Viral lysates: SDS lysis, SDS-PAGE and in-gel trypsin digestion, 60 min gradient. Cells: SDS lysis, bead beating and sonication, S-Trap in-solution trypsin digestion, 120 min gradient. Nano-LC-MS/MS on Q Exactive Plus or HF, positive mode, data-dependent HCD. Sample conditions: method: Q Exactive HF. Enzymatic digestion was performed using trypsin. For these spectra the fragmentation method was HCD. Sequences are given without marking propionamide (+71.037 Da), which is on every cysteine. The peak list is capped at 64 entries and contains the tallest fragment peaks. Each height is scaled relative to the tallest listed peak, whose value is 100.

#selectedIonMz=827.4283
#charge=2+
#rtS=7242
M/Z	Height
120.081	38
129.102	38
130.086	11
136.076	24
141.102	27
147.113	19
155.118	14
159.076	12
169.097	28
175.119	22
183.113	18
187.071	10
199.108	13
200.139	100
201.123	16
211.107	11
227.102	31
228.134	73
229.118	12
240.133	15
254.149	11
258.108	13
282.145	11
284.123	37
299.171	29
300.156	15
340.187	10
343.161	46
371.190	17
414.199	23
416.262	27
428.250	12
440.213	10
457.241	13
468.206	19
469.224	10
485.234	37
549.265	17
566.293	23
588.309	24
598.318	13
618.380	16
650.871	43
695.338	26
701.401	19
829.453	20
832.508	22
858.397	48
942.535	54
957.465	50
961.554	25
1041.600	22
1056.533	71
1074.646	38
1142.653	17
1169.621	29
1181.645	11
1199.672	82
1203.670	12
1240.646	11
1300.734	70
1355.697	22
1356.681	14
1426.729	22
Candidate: not identified
Observed mass: 1652.842 Da